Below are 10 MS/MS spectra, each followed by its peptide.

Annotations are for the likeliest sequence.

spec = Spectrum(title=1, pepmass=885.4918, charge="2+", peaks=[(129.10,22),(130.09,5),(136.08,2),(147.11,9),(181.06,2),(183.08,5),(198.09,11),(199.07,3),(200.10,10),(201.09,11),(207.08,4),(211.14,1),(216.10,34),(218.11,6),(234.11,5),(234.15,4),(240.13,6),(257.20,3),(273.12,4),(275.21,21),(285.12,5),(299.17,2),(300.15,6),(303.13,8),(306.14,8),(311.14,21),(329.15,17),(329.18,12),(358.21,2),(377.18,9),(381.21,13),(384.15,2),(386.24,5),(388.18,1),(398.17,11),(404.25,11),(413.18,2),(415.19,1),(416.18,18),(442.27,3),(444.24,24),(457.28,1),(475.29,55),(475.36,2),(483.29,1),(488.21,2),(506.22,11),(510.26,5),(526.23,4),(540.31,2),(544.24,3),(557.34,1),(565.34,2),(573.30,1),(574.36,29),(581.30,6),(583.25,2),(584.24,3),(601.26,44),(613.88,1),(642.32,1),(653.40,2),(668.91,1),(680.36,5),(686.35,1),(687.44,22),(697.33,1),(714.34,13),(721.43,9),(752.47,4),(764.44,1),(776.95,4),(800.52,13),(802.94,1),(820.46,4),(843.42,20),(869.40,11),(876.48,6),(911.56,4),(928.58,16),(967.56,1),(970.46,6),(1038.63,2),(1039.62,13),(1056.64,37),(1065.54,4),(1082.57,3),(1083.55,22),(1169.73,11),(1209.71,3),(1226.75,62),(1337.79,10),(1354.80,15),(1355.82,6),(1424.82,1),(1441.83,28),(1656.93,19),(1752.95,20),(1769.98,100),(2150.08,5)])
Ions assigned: 129.10: y1-H2O+; 130.09: y1-NH3+; 147.11: y1+; 183.08: b2-H2O+; 198.09: int(SQ-H2O); 201.09: b2+; 216.10: int(SQ); 257.20: y2-H2O+; 273.12: int(SQG); 275.21: y2+; 285.12: int(SQS-H2O); 299.17: int(QGI); 300.15: int(VAE); 303.13: int(SQS); 311.14: b3-H2O+; 329.15: b3+; 329.18: int(AEK); 386.24: y3-H2O+; 388.18: a4+; 398.17: b4-H2O+; 404.25: y3+; 416.18: b4+; 457.28: y4-H2O+; 475.29: y4+; 483.29: int(IQQL); 526.23: b5-H2O+; 544.24: b5+; 574.36: y5+; 583.25: b6-H2O+; 584.24: b6-NH3+; 601.26: b6+; 613.88: y11++; 668.91: y12-H2O++; 686.35: a7+; 687.44: y6+; 714.34: b7+; 721.43: y13++; 800.52: y7+; 820.46: y15-NH3++; 876.48: precursor-H2O++; 911.56: y8-NH3+; 928.58: y8+; 970.46: b9+; 1038.63: y9-H2O+; 1039.62: y9-NH3+; 1056.64: y9+; 1083.55: b10+; 1169.73: y10+; 1209.71: y11-NH3+; 1226.75: y11+; 1337.79: y12-NH3+; 1354.80: y12+; 1441.83: y13+; 1656.93: y15+; 1769.98: precursor+
First choice: (ac)-ASQSQGIQQLLVAEKK [99%]
Chemical formula: C76H132N22O26
Monoisotopic mass: 1768.9683 Da
Observed mass: 1768.969 Da

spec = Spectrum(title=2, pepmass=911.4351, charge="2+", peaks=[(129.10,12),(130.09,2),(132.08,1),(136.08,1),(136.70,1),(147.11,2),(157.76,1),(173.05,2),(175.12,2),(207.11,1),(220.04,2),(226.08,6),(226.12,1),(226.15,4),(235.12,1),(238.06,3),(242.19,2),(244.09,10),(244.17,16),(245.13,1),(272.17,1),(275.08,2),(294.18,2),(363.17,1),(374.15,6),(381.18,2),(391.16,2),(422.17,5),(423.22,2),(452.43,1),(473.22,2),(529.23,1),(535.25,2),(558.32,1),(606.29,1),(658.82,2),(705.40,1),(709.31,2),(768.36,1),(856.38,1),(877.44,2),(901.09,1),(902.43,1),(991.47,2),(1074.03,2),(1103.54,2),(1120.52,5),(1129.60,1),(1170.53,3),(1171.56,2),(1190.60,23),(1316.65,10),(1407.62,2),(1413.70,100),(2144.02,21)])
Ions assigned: 129.10: y1-H2O+; 130.09: y1-NH3+; 147.11: y1+; 173.05: int(GD); 226.15: y2-H2O+; 244.09: b3-H2O+; 244.17: y2+; 245.13: int(FP); 294.18: int(PPV); 391.16: b4-H2O+; 423.22: int(PPVE); 558.32: y5+; 658.82: y12++; 705.40: y6+; 877.44: y8+; 902.43: precursor-H2O++; 991.47: y9+; 1120.52: y10+; 1316.65: y12+; 1413.70: y13+
First choice: SSSFPPVENGDFNSLPK [99%]
Chemical formula: C81H120N20O28
Monoisotopic mass: 1820.8581 Da
Observed mass: 1820.856 Da

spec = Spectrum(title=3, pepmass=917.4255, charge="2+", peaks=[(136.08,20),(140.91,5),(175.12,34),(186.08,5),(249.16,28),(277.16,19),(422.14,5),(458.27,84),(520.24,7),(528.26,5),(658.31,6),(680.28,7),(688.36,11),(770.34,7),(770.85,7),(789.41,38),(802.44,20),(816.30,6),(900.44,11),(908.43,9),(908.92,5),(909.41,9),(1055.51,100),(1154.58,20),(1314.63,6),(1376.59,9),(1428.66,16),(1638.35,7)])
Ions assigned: 136.08: immonium Y; 175.12: y1+; 249.16: a2+; 277.16: b2+; 458.27: y4+; 520.24: b4+; 528.26: y9++; 680.28: b5+; 688.36: y6+; 770.34: y13-H2O++; 770.85: y13-NH3++; 789.41: y7+; 900.44: y8-H2O+; 908.43: precursor-H2O++; 908.92: precursor-NH3++; 1055.51: y9+; 1154.58: y10+; 1314.63: y11+; 1376.59: b11+; 1428.66: y12+
First choice: YLENC(cam)VHETTEPSVR [99%]
Chemical formula: C77H120N22O28S
Monoisotopic mass: 1832.8363 Da
Observed mass: 1832.836 Da

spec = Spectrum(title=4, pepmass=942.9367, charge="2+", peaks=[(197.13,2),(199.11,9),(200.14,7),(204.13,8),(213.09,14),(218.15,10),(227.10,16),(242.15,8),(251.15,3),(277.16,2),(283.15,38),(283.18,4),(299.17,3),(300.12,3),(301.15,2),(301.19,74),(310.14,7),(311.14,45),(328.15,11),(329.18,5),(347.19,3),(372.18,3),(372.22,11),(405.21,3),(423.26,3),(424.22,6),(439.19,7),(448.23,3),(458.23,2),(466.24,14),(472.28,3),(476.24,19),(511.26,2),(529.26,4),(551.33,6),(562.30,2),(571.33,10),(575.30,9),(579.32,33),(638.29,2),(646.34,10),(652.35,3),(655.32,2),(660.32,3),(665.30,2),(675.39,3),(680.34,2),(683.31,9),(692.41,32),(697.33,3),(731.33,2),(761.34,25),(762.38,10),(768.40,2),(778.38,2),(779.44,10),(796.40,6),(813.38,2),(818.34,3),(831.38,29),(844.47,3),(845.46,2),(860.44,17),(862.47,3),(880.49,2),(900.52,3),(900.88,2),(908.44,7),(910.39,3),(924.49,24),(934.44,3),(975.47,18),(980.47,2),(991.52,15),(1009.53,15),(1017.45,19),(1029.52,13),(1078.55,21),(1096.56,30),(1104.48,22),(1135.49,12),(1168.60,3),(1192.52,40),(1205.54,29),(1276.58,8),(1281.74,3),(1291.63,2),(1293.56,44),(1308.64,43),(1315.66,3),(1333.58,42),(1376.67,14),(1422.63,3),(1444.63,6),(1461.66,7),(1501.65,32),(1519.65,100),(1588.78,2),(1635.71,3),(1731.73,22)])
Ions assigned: 204.13: y2+; 283.15: a2+; 283.18: y3-H2O+; 299.17: int(IQG); 301.19: y3+; 311.14: b2+; 372.22: y4+; 405.21: int(YIQ); 424.22: b3+; 660.32: y7+; 680.34: b6+; 731.33: y15++; 831.38: y9+; 1017.45: y10+; 1104.48: y11+; 1205.54: y12+; 1276.58: y13+; 1333.58: y14+; 1444.63: y15-NH3+; 1461.66: y15+
First choice: FYIQGATSWGNGC(cam)AAPGK [99%]
Chemical formula: C84H121N23O25S
Monoisotopic mass: 1883.8625 Da
Observed mass: 1883.859 Da

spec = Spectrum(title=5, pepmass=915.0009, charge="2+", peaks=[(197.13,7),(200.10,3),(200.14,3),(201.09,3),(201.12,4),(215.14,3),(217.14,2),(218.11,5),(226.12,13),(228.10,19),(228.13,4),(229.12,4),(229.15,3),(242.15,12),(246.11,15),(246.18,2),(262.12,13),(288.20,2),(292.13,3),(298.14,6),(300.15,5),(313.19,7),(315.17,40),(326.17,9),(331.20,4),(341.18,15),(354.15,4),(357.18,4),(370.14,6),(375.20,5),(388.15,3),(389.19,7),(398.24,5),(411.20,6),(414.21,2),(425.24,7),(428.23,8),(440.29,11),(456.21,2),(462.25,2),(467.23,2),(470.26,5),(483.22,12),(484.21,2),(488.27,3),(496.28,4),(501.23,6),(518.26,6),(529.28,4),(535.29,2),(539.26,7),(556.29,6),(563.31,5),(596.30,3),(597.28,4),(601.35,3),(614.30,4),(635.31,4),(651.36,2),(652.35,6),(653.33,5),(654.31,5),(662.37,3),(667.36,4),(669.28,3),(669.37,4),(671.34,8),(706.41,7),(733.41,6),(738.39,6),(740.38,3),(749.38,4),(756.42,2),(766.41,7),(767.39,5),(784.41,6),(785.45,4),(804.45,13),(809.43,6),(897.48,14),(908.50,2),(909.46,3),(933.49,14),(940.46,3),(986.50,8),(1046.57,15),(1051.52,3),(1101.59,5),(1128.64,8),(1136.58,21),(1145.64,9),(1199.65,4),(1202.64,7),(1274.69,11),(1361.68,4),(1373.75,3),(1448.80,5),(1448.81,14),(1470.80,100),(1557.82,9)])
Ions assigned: 218.11: a3+; 228.10: b3-H2O+; 229.15: y2-NH3+; 242.15: int(AAV); 246.11: b3+; 246.18: y2+; 326.17: int(PVE); 341.18: b4-H2O+; 425.24: int(PVEV); 462.25: y4+; 563.31: y5+; 662.37: y6+; 733.41: y7+; 804.45: y8+; 933.49: y9+; 1046.57: y10+; 1145.64: y11+; 1274.69: y12+; 1373.75: y13+; 1470.80: y14+
First choice: SASIPVEVLEAAVTSEVK [99%]
Chemical formula: C80H137N19O29
Monoisotopic mass: 1827.9830 Da
Observed mass: 1827.987 Da

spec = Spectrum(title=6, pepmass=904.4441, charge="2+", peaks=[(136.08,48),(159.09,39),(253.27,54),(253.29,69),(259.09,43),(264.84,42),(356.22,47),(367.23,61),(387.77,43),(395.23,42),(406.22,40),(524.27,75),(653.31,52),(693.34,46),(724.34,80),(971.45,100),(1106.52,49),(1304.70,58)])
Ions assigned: 136.08: immonium Y; 259.09: int(EE); 356.22: int(LLE); 367.23: a4+; 395.23: b4+; 524.27: b5+; 653.31: b6+; 724.34: b7+; 971.45: y8+
First choice: (pyro)-QGLLEEALADFQEAYK [90%]
Chemical formula: C82H122N18O28
Monoisotopic mass: 1806.8676 Da
Observed mass: 1806.874 Da

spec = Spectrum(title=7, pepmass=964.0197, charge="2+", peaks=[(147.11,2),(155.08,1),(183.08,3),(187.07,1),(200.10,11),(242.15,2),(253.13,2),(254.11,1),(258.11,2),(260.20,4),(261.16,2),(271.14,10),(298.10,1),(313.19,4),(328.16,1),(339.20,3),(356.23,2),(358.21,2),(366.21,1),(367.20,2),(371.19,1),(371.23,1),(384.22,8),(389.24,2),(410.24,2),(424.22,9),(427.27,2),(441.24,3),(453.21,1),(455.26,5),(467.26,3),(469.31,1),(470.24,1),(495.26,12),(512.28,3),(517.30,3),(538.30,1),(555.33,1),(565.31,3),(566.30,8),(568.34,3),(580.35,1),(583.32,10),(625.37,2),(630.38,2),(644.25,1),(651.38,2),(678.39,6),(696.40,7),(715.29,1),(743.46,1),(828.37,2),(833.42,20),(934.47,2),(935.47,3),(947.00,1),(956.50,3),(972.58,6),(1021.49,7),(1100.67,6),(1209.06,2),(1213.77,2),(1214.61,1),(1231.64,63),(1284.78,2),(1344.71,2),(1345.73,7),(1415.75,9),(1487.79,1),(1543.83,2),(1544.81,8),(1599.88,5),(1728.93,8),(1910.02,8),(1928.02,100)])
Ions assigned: 147.11: y1+; 183.08: b2-NH3+; 200.10: b2+; 242.15: int(ALG); 253.13: b3-H2O+; 254.11: b3-NH3+; 261.16: y2+; 271.14: b3+; 313.19: int(AALG); 356.23: y3-H2O+; 366.21: b4-H2O+; 367.20: b4-NH3+; 384.22: b4+; 424.22: b5-NH3+; 441.24: b5+; 495.26: b6-NH3+; 512.28: b6+; 555.33: a7+; 565.31: b7-H2O+; 566.30: b7-NH3+; 583.32: b7+; 678.39: b8-H2O+; 696.40: b8+; 833.42: y7+; 934.47: y8+; 1021.49: y9+; 1214.61: y11-NH3+; 1231.64: y11+; 1344.71: y12+; 1415.75: y13+
First choice: QAALGAALPISTPC(cam)TTINK [99%]
Chemical formula: C83H143N23O27S
Monoisotopic mass: 1926.0244 Da
Observed mass: 1926.025 Da

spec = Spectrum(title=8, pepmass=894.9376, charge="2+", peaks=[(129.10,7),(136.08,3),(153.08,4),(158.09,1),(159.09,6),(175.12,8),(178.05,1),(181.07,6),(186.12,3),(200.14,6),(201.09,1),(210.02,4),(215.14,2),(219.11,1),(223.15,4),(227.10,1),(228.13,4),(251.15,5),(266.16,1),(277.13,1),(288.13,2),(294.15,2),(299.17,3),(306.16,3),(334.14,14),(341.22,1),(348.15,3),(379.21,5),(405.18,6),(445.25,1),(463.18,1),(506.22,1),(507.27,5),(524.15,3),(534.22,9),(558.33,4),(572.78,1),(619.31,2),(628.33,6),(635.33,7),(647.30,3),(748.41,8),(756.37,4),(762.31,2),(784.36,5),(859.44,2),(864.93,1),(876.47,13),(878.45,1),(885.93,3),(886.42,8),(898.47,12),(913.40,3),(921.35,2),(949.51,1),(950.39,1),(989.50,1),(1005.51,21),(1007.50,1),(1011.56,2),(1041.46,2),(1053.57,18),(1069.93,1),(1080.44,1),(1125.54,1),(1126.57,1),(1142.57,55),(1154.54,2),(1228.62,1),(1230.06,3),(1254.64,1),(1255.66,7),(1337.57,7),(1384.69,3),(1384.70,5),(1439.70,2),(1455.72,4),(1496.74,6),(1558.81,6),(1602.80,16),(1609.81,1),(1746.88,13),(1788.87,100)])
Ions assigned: 158.09: y1-NH3+; 175.12: y1+; 201.09: int(AE); 219.11: int(FA); 223.15: int(LH-CO); 251.15: int(LH); 334.14: b3+; 348.15: int(FAE); 379.21: y3+; 405.18: b4+; 463.18: int(DFAE); 507.27: y4+; 534.22: b5+; 619.31: a6+; 628.33: y10++; 635.33: y5+; 647.30: b6+; 748.41: y6+; 756.37: a7+; 784.36: b7+; 859.44: y7-NH3+; 876.47: y7+; 885.93: precursor-H2O++; 886.42: precursor-NH3++; 913.40: b8+; 1005.51: y8+; 1041.46: b9+; 1125.54: y9-NH3+; 1142.57: y9+; 1154.54: b10+; 1255.66: y10+; 1384.69: y11+; 1455.72: y12+; 1602.80: y13+; 1788.87: precursor+
First choice: ADFAELHEQLQQGFR [99%]
Chemical formula: C79H117N23O25
Monoisotopic mass: 1787.8591 Da
Observed mass: 1787.861 Da

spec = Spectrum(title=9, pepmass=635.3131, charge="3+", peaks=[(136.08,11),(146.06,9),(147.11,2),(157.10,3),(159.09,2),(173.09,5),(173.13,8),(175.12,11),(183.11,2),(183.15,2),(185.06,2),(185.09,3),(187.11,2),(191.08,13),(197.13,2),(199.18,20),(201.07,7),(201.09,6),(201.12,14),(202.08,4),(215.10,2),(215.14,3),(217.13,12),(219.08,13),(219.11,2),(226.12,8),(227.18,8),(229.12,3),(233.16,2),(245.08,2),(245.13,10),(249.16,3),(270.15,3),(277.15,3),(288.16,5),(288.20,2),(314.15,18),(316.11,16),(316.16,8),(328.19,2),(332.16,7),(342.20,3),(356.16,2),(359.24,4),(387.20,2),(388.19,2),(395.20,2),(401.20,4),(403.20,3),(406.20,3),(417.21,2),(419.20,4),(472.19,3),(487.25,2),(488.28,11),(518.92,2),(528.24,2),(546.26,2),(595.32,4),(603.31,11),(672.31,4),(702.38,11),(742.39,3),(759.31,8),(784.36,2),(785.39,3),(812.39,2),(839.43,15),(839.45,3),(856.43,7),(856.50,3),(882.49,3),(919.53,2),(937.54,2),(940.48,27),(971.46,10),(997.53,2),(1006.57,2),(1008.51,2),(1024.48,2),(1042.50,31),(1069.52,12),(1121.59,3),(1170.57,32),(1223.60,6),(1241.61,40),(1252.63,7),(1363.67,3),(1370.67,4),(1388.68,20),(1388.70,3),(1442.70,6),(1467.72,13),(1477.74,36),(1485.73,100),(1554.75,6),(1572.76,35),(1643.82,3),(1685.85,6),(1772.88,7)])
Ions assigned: 157.10: int(SP-CO); 173.09: int(AT); 173.13: int(SL-CO); 175.12: y1+; 183.11: int(SL-H2O); 185.09: int(SP); 187.11: int(VD-CO); 191.08: a2+; 201.07: b2-H2O+; 201.09: int(EA); 201.12: int(SL); 215.10: int(VD); 217.13: int(PF-CO); 219.08: b2+; 219.11: int(FA); 245.08: int(DE); 245.13: int(PF); 270.15: int(SLS-H2O); 288.16: int(SLS); 288.20: y2+; 314.15: b3-H2O+; 316.11: int(DEA); 316.16: int(PFA); 332.16: b3+; 359.24: y3+; 403.20: int(SPFA); 417.21: int(PFAT); 419.20: b4+; 488.28: y4+; 546.26: int(PFATE); 603.31: y5+; 702.38: y6+; 839.43: y7+; 940.48: y8+; 1069.52: y9+; 1170.57: y10+; 1223.60: y11-H2O+; 1241.61: y11+; 1370.67: y12-H2O+; 1388.68: y12+; 1467.72: y13-H2O+; 1485.73: y13+; 1554.75: y14-H2O+; 1572.76: y14+; 1685.85: y15+; 1772.88: y16+
First choice: MSLSPFATETHVDEALR [99%]
Chemical formula: C82H130N22O28S
Monoisotopic mass: 1902.9146 Da
Observed mass: 1902.917 Da

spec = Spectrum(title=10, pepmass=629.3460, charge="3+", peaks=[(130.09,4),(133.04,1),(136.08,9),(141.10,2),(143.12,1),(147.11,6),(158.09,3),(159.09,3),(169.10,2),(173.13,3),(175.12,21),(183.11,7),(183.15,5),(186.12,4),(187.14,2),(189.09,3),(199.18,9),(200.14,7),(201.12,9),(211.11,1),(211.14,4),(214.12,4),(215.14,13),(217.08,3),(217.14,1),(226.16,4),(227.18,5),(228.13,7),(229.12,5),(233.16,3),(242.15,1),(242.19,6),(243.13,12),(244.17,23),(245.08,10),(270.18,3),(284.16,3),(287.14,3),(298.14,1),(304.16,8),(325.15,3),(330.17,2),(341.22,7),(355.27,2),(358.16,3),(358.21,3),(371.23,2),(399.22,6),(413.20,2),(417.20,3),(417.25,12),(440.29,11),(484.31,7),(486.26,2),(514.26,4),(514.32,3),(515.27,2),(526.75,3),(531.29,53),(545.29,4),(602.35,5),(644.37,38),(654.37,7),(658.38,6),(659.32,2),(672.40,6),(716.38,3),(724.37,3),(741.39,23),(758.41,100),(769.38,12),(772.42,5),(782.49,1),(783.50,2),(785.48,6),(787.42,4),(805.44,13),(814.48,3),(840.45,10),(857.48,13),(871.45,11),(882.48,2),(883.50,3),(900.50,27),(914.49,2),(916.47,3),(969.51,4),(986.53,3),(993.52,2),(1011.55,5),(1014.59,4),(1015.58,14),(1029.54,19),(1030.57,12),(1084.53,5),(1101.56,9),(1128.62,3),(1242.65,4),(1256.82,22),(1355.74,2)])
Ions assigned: 158.09: y1-NH3+; 175.12: y1+; 186.12: int(VN-CO); 187.14: int(TL-CO); 189.09: int(ST); 200.14: int(NL-CO); 201.12: int(LD-CO); 214.12: int(VN); 215.14: int(TL); 217.08: int(ES); 228.13: int(NL); 229.12: int(LD); 242.19: b2+; 243.13: int(LE); 245.08: int(DE); 287.14: y2-NH3+; 304.16: y2+; 330.17: int(LES); 341.22: int(LNL); 355.27: b3+; 358.16: int(LDE); 417.20: int(STLD); 417.25: y3+; 484.31: b4+; 514.26: y4-NH3+; 515.27: b9++; 531.29: y4+; 644.37: y5+; 672.40: b6+; 741.39: y6-NH3+; 758.41: y6+; 785.48: b7+; 840.45: y7-NH3+; 857.48: y7+; 882.48: b8-H2O+; 900.50: b8+; 969.51: y8-NH3+; 986.53: y8+; 1011.55: b9-H2O+; 1029.54: b9+; 1084.53: y9-NH3+; 1101.56: y9+; 1128.62: b10+; 1242.65: b11+; 1355.74: b12+
First choice: LKLESTLDEVNLNLER [99%]
Chemical formula: C81H140N22O29
Monoisotopic mass: 1885.0157 Da
Observed mass: 1885.016 Da

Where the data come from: The analysed material came from Nematostella vectensis. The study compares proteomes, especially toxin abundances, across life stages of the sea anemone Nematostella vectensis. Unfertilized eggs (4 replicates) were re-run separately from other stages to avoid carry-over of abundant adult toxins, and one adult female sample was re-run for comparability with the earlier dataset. The proteins had been digested by trypsin. Recorded on Q Exactive. The peak lists were processed by MaxQuant, which moves fragments of known charge to their 1+ m/z.